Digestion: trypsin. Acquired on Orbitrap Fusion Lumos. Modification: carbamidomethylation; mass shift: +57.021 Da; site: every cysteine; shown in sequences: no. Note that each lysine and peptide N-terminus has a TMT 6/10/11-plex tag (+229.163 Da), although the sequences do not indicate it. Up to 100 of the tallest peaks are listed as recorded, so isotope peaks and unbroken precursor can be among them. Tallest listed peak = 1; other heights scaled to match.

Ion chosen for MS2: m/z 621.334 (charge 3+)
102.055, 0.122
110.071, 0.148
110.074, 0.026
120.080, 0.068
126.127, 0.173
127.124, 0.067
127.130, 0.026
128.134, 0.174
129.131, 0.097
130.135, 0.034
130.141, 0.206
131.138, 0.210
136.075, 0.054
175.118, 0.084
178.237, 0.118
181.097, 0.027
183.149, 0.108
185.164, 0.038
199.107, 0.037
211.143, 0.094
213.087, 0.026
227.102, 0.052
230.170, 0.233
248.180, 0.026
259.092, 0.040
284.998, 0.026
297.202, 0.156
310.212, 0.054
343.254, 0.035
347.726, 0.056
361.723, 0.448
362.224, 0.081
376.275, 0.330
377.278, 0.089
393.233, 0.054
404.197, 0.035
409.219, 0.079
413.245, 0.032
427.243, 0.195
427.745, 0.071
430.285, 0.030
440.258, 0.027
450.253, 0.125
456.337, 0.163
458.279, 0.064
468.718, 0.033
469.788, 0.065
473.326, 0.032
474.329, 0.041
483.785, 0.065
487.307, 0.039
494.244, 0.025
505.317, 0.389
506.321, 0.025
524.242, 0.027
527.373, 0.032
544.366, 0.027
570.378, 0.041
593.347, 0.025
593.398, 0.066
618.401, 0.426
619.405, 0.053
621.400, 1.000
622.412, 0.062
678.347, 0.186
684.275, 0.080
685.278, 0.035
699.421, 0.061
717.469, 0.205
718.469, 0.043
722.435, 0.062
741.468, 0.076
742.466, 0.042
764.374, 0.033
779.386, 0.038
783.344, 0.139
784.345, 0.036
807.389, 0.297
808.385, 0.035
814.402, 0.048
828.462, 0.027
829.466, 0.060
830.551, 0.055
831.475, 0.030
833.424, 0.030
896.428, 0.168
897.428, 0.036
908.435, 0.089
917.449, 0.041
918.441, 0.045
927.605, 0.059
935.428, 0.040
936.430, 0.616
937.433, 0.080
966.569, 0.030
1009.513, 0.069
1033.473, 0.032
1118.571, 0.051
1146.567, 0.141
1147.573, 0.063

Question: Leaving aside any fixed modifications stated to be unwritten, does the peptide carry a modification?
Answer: Modifications to report: none.

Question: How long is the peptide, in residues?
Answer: It contains 13 residues.

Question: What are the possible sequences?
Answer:
  LLHEMILVCDAYR | high

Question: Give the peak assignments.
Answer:
b4(2+) 361.72
whole tag 230.17
reporter ion 131.14
reporter ion 130.14
b5(2+) 427.24
reporter ion 128.13
reporter ion 126.13
y7 896.43
b2 456.34
b3(2+) 297.20
immonium H 110.07
y6 783.34
immonium E 102.06
reporter ion 129.13
y1 175.12
b4(2+) M+1 362.22
y5 684.28
y3 409.22
b5(2+) M+1 427.75
y8 1009.51
reporter ion 127.12
b3 593.40
b6(2+) 483.79
b4 722.44
immonium Y 136.08
y7 M+1 897.43
y6 M+1 784.35
y5 M+1 685.28
b1 343.25
reporter ion 130.14
b6 966.57
y4 524.24
reporter ion 127.13

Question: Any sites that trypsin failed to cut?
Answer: Missed cleavages: none.

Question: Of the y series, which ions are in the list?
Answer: y1, y3, y4, y5, y6, y7 and y8.